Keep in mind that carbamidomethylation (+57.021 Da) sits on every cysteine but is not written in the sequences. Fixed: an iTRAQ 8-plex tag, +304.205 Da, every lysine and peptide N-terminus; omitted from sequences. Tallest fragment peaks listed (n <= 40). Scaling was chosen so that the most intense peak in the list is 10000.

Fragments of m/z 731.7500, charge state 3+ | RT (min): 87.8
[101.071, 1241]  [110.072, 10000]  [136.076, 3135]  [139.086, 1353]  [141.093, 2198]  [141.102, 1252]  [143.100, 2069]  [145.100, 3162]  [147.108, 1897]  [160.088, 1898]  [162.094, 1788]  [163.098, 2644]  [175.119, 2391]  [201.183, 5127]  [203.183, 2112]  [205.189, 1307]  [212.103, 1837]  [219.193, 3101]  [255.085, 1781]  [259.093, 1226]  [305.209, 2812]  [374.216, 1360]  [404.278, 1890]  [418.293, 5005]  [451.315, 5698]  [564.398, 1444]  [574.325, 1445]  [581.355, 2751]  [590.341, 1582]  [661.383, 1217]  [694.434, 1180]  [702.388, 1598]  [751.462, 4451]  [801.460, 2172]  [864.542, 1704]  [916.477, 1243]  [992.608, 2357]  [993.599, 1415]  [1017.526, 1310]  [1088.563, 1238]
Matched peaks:
* 418.29 = b(1)+
* 751.46 = b(4)+
* 136.08 = immonium Y
* 305.21 = intact tag
* 581.36 = b(2)+
* 175.12 = y(1)+
* 992.61 = b(7)+
* 801.46 = y(7)+
* 864.54 = b(5)+
* 702.39 = y(6)+
* 574.33 = y(5)+
* 374.22 = y(3)+
* 1017.53 = y(9)+
* 916.48 = y(8)+
* 101.07 = immonium Q
* 1088.56 = y(10)+
* 694.43 = b(3)+
Likeliest peptide: LYIGLAGLATDVQTVAQR - secure
PTMs: only the fixed ones; Explained intensity: 39%; From protein: Proteasome subunit beta type-3 (PSMB3, P49720); Protein positions: 49-66; Precursor neutral mass: 2192.228 Da

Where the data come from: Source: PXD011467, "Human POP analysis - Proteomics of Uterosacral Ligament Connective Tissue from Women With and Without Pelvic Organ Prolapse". Sample source (organism): Homo sapiens. Sample details: material: uterosacral ligament connective tissue. enzyme=trypsin. Spectra were acquired on Q Exactive.